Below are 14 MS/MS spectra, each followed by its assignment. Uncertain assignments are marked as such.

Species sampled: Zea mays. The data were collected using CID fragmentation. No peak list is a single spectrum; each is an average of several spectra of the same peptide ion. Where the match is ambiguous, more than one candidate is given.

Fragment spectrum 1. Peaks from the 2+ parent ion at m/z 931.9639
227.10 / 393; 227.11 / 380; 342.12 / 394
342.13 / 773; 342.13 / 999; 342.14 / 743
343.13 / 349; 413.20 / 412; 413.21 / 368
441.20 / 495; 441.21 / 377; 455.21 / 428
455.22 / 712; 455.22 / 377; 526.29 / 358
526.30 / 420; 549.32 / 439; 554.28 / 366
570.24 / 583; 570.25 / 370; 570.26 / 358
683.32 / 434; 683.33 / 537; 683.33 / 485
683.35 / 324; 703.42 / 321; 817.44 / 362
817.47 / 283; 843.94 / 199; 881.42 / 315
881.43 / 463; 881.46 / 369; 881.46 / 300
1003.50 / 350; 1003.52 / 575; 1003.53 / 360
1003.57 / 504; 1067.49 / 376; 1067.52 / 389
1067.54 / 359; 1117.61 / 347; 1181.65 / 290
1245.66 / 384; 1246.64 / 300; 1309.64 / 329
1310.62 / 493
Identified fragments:
441.21 y8++
455.22 b4+
526.29 a5+
549.32 y5+
554.28 b5+
683.33 b6+
817.44 y8-CH4SO+
881.43 y8+
1003.52 y9-CH4SO+
1067.52 y9+
1309.64 y11+
1310.62 y11+ isotope
Call: LPEDVEIWNAM[Oxidation]STLTK, 90%
Molecular formula: C82H131N19O28S
Order taken from the database: L1-D4, N9-M11, S12-K16

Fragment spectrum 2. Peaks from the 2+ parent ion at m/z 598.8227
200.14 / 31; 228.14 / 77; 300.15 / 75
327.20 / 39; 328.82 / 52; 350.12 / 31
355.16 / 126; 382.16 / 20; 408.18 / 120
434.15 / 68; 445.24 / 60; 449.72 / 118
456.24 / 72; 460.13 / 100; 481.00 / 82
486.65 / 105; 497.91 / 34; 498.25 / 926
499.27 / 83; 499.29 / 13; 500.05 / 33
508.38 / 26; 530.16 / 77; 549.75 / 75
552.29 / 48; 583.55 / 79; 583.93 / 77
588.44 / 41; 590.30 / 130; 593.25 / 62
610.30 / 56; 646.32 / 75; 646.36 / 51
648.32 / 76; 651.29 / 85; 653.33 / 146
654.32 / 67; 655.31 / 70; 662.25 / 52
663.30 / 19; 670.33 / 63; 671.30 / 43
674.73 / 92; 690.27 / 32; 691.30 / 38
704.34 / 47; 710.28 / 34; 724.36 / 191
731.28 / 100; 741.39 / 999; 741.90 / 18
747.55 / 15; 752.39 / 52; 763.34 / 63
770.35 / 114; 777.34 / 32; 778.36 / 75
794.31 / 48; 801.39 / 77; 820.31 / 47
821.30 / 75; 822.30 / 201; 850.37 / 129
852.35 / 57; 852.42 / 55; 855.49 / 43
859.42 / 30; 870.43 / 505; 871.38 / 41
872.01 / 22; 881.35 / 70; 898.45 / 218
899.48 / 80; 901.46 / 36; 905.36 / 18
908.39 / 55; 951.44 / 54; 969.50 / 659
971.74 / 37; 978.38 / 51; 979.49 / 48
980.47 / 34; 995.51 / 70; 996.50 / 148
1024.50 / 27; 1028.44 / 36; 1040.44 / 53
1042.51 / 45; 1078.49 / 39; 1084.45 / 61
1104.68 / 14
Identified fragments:
200.14 a2+
228.14 b2+
300.15 y3-NH3+
327.20 b3+
445.24 y4+
456.24 b4+
590.30 parent-NH3++
724.36 y7-NH3+
741.39 y7+
752.39 b7+
852.42 y8-H2O+
870.43 y8+
969.50 y9+
Call: NIVEPAQQAAR, 90%
Molecular formula: C50H85N17O17
Order taken from the database: N1-I2, P5-Q7, Q8-R11

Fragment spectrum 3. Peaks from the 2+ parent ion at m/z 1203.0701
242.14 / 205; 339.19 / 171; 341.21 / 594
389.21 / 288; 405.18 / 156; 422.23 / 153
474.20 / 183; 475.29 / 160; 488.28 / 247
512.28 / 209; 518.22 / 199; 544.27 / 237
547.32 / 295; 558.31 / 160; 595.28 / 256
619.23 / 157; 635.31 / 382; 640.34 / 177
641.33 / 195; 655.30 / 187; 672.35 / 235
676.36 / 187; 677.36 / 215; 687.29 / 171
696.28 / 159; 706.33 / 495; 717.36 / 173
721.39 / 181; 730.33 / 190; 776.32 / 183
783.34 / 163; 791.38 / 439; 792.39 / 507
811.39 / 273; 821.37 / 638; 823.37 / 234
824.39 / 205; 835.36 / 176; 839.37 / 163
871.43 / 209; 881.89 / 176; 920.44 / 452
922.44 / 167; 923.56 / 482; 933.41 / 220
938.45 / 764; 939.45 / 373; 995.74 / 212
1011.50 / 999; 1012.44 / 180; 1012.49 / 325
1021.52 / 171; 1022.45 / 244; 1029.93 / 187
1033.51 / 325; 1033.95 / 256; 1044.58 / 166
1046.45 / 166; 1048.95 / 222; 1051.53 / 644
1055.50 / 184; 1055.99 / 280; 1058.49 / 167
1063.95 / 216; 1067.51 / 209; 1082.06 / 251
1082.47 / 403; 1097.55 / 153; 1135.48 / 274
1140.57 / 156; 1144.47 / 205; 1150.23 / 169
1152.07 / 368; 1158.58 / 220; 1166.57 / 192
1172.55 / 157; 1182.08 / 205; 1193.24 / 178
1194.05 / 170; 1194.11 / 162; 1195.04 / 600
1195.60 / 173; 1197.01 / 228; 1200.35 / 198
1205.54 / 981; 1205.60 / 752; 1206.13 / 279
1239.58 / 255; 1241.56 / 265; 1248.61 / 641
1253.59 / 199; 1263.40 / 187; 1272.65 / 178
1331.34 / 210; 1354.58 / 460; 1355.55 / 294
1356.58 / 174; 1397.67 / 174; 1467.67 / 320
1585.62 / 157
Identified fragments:
242.14 b2+
341.21 b3+
475.29 y5+
488.28 b4+
635.31 y6+
676.36 b6+
706.33 y7+
791.38 b7+
821.37 y8+
920.44 y9+
938.45 b8+
939.45 b8+ isotope
1033.51 b9-H2O+
1051.53 b9+
1067.51 y10+
1082.47 y20++
1166.57 b10+
1194.05 parent-H2O++
1205.60 b11-H2O+
1239.58 y12+
1354.58 y13+
1467.67 y14+
Call: LQVFSTDFIDGDFVDAC[Carbamidomethyl]AGVTK, 99%
Molecular formula: C107H161N25O36S
Order taken from the database: L1-Q2, S5-T6, G11-D12, A18-K22

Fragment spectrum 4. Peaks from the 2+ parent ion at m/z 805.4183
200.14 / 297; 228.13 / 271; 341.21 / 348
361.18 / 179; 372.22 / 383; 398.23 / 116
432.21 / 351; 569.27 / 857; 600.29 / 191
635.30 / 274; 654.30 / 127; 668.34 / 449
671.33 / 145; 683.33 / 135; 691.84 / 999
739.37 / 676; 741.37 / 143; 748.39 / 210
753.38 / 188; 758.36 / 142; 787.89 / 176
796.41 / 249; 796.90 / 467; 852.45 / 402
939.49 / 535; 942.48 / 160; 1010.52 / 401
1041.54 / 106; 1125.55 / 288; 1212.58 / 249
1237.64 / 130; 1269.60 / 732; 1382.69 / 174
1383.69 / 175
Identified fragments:
200.14 a2+
228.13 b2+
341.21 b3+
361.18 y3+
398.23 b4+
432.21 y4+
569.27 y5+
600.29 b6+
635.30 y13++
654.30 b7-NH3+
668.34 y6+
671.33 b7+
683.33 y14-NH3++
691.84 y14++
739.37 y7+
748.39 y15++
758.36 b8+
796.41 parent-H2O++
796.90 parent-NH3++
852.45 y8+
939.49 y9+
942.48 b10+
1010.52 y10+
1041.54 b11+
1125.55 y11+
1212.58 y12+
1269.60 y13+
1382.69 y14+
1383.69 y14+ isotope
Call: NLLGSDASLAVHAGER, 99%
Molecular formula: C67H112N22O24
Order taken from the database: G14-R16

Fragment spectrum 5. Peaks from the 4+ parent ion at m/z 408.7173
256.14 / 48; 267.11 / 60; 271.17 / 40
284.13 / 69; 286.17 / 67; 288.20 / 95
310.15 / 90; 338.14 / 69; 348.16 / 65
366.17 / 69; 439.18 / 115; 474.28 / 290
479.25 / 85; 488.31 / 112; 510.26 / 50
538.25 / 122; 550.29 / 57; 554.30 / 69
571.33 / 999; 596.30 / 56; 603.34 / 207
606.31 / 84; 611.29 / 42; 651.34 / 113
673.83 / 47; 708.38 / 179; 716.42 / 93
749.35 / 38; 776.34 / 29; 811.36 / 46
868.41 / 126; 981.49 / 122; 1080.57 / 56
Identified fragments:
256.14 int(PW-CO)
267.11 int(HE)
271.17 y2-NH3+
284.13 int(PW)
286.17 b3+
288.20 y2+
310.15 int(TAH)
338.14 int(AHE)
348.16 int(HEV-H2O)
366.17 int(HEV)
439.18 int(TAHE)
474.28 y3+
479.25 int(HEVL)
554.30 y4-NH3+
571.33 y4+
596.30 y9-H2O++
651.34 b6+
673.83 y10++
708.38 y5+
868.41 y6+
981.49 y7+
1080.57 y8+
Call: LTAHEVLC[Carbamidomethyl]HPWIR, 99%
Molecular formula: C74H114N22O18S
Order taken from the database: L1-A3, H4-E5, I12-R13

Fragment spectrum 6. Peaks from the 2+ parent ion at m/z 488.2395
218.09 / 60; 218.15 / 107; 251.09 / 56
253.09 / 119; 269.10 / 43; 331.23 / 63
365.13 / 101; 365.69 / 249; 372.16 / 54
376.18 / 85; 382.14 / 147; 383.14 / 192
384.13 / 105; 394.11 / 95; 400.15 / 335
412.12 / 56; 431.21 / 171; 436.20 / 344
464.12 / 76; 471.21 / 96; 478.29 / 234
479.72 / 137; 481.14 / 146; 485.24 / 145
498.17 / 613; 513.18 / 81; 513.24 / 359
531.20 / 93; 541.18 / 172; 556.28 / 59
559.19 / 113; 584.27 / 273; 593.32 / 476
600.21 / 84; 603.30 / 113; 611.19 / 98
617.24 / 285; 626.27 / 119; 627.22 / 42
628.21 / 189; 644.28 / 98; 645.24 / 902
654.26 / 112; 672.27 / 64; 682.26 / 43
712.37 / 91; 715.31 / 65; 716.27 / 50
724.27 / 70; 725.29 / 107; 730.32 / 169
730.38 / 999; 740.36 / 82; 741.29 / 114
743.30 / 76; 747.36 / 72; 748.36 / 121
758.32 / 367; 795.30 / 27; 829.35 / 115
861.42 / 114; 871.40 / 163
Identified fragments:
218.09 a2+
218.15 y2+
253.09 int(HD)
269.10 int(MH)
331.23 y3+
365.13 b3-H2O+
365.69 y6++
376.18 int(DFI)
383.14 b3+
384.13 int(MHD)
400.15 int(HDF)
431.21 y7++
478.29 y4+
479.72 parent-NH3++
481.14 b4-NH3+
498.17 b4+
513.24 int(HDFI)
531.20 int(MHDF)
593.32 y5+
617.24 a5+
627.22 b5-H2O+
628.21 b5-NH3+
645.24 b5+
712.37 y6-H2O+
730.32 a6+
730.38 y6+
741.29 b6-NH3+
758.32 b6+
829.35 b7+
861.42 y7+
Call: NMHDFIAK, 99%
Molecular formula: C43H66N12O12S
Order taken from the database: none

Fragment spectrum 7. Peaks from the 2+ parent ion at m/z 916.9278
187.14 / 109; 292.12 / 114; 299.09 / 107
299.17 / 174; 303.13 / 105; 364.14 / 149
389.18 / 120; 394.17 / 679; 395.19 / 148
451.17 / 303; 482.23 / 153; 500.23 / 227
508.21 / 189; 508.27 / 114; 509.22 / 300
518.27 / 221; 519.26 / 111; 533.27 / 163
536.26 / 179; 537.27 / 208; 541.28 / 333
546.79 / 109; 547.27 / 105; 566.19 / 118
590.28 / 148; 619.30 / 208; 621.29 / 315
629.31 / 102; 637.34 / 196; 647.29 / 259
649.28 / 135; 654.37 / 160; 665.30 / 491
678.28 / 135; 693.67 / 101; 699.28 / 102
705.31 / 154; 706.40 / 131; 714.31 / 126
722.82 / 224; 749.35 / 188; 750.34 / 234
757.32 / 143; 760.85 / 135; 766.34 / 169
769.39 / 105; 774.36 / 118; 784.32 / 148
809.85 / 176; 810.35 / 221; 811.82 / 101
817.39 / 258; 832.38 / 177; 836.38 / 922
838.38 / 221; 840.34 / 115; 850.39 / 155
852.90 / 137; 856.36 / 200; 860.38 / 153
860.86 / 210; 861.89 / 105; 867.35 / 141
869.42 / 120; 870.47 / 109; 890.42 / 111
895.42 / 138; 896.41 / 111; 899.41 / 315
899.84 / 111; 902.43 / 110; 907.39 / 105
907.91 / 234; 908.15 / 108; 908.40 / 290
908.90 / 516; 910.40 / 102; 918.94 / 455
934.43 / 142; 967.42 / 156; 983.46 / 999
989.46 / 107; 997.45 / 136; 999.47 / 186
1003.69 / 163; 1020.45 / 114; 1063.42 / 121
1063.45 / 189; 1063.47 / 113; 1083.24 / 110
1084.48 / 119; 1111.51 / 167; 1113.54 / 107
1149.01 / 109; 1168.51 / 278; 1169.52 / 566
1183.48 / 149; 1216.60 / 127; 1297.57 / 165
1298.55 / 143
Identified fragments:
187.14 a2+
364.14 int(SFE)
394.17 y3+
451.17 int(SSFE)
508.21 y4+
508.27 a5+
536.26 b5+
621.29 y5+
647.29 b6-H2O+
649.28 y11++
665.30 b6+
714.31 y12-NH3++
722.82 y12++
749.35 y6+
757.32 y13-H2O++
766.34 y13++
809.85 y14++
810.35 y14++ isotope
832.38 b8-H2O+
836.38 y7+
850.39 b8+
860.38 y15++
907.91 parent-H2O++
908.40 parent-NH3++
908.90 parent-NH3++ isotope
983.46 y8+
997.45 b9+
1084.48 b10+
1111.51 y9+
1168.51 y10+
1297.57 y11+
1298.55 y11+ isotope
Call: LTSSFEGQFSQLNSC[Carbamidomethyl]K, 99%
Molecular formula: C78H121N21O28S
Order taken from the database: S14-K16

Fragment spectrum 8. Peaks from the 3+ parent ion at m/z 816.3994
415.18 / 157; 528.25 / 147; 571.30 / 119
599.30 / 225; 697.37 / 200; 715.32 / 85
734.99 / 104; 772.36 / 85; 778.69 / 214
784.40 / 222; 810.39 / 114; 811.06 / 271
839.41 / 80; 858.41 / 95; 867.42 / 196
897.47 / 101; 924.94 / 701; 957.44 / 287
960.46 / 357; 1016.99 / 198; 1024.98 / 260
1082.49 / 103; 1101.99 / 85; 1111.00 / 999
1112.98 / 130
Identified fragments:
415.18 int(LGDE)
528.25 b5+
571.30 a6+
599.30 b6+
697.37 y6+
778.69 y21+++
784.40 y7+
810.39 parent-H2O+++
858.41 y15-H2O++
867.42 y15++
897.47 y8+
924.94 y16++
960.46 y17++
1024.98 y18++
1082.49 y19++
1101.99 y20-H2O++
1111.00 y20++
Call: LLGDEAN[Deamidated]GWLDTTYLSHTGNIR, 90%
Molecular formula: C107H163N29O37
Order taken from the database: G8-Y14, H17-R22

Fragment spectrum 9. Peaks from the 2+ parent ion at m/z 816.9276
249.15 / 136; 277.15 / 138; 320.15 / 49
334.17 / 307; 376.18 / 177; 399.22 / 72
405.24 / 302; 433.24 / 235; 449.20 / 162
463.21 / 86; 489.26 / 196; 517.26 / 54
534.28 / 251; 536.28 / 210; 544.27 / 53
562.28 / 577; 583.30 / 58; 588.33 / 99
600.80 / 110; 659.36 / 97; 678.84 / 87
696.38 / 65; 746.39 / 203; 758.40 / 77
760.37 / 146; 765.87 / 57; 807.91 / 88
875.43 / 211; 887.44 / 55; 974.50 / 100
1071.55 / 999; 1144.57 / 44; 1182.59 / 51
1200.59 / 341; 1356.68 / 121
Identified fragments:
249.15 a2+
277.15 b2+
320.15 int(YGV)
334.17 b3+
376.18 y4+
399.22 int(AVLN[Deamidated])
405.24 a4+
433.24 b4+
449.20 int(YGVE)
489.26 y5+
534.28 a5+
536.28 y11++
544.27 b5-H2O+
562.28 b5+
583.30 int(PVESAV)
588.33 y6+
600.80 y12++
659.36 y7+
678.84 y14++
746.39 y8+
758.40 b7+
760.37 y15++
807.91 parent-H2O++
875.43 y9+
887.44 b8+
1071.55 y11+
1144.57 b11+
1182.59 y12-H2O+
1200.59 y12+
1356.68 y14+
Call: LYGVEPVESAVLN[Deamidated]GGK, 99%
Molecular formula: C73H117N17O25
Source protein: Cysteine synthase (P80608)
Order taken from the database: P6-V7, N13-K16

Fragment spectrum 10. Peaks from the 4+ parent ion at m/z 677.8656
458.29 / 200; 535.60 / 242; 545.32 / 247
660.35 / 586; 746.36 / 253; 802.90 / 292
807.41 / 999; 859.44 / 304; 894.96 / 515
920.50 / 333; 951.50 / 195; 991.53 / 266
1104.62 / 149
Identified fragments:
458.29 y4+
535.60 b14+++
545.32 y5+
660.35 y6+
746.36 b13++
802.90 b14++
807.41 y7+
859.44 b15++
894.96 b16++
920.50 y8+
951.50 b17++
991.53 y9+
1104.62 y10+
Call: NPADYRPDIIHQALLAIFDSPLTK, 90%
Molecular formula: C124H194N32O36
Order taken from the database: N1-A13, P21-K24

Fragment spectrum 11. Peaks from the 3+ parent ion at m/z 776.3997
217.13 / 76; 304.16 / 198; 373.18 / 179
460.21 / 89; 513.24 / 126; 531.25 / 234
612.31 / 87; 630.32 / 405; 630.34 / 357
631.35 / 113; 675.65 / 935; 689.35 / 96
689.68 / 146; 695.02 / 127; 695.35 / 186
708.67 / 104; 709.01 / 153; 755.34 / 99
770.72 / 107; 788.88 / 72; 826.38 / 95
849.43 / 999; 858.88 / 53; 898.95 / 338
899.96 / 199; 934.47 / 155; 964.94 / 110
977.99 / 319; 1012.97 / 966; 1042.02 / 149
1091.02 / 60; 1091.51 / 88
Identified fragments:
217.13 a2+
373.18 b3+
460.21 b4+
513.24 b5-H2O+
531.25 b5+
612.31 b6-H2O+
630.32 b6+
630.34 y6+
631.35 y6+ isotope
695.02 y20+++
695.35 y20+++ isotope
770.72 parent-NH3+++
849.43 b16++
898.95 y17++
934.47 y18++
977.99 y19++
1042.02 y20++
Call: MLQSAVPQSLSSMTHVPASLSR, 90%
Molecular formula: C98H167N29O32S2
Order taken from the database: M1-L2, P7-V16, P17-R22

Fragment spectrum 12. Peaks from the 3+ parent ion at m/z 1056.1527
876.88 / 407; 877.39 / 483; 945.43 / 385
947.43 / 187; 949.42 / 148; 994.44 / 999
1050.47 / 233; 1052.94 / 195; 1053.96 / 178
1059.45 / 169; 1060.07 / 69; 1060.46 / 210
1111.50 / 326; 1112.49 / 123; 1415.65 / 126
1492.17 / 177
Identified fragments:
876.88 b16++
877.39 b16++ isotope
945.43 y7+
949.42 b9+
994.44 y26+++
1050.47 parent-NH3+++
1052.94 y18++
1053.96 b20++
1060.46 y8+
1111.50 b21++
Call: NAPDGSFFLLHAC[Carbamidomethyl]AHNPTGVDPTEEQWR, 60%; alternatively other, 40%

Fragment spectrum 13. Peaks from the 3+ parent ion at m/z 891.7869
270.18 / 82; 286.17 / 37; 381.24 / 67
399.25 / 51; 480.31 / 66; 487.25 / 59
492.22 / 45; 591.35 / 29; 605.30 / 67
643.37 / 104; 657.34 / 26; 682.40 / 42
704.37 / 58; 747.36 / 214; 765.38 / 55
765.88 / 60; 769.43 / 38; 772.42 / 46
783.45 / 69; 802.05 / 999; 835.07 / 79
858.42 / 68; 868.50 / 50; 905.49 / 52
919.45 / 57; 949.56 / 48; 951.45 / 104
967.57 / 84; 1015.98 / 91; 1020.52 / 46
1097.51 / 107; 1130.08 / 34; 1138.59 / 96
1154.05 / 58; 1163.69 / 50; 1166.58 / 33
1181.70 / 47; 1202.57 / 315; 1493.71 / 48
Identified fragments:
270.18 b3+
480.31 b5+
487.25 y5+
643.37 b6+
657.34 y13++
765.38 y15++
765.88 y15++ isotope
772.42 b7+
802.05 y21+++
835.07 y22+++
858.42 y16++
919.45 b16++
951.45 y17++
1015.98 y18++
1097.51 y19++
1154.05 y20++
1202.57 y21++
Call: LGVPLYEWWSEALHGVSYVGPGTR, 90%
Molecular formula: C126H181N31O34
Order taken from the database: L1-G2, S10-E11, A12-V16, S17-V19, G20-R24

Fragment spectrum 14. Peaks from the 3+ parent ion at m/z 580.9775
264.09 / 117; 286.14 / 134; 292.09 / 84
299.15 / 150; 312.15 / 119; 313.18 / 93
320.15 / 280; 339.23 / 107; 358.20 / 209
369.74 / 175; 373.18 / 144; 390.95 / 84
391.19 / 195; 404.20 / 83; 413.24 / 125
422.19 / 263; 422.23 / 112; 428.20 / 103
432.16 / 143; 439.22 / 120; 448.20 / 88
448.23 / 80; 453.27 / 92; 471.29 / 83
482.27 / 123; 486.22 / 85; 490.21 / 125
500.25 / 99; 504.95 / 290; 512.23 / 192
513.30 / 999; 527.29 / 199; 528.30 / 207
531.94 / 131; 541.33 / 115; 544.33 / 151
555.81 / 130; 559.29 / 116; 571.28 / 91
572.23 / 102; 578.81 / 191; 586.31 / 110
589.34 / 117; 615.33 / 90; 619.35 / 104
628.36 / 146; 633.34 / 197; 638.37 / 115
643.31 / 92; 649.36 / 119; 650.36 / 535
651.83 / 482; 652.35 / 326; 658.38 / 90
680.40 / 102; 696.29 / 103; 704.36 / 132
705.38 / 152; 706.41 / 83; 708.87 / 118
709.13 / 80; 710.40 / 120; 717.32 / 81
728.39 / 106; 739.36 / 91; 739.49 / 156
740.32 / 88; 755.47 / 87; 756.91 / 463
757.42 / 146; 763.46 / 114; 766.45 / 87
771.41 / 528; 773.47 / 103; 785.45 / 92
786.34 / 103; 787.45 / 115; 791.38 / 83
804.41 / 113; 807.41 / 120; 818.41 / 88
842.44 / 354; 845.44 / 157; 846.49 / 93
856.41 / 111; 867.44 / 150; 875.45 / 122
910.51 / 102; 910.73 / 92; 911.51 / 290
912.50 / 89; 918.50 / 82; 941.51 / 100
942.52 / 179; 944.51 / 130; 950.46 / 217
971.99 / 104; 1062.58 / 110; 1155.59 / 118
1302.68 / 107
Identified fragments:
358.20 int(PLF)
422.19 b4-NH3+
439.22 b4+
504.95 y13+++
513.30 y4+
633.34 y5-NH3+
643.31 b6+
650.36 y5+
651.83 y11++
756.91 y13++
757.42 y13++ isotope
910.51 y7+
1155.59 y10+
1302.68 y11+
Call: NNPLFGSTFLHPLQR, 99%
Molecular formula: C80H121N23O21
Order taken from the database: P3-L4, S7-T8, F9-L10, P12-R15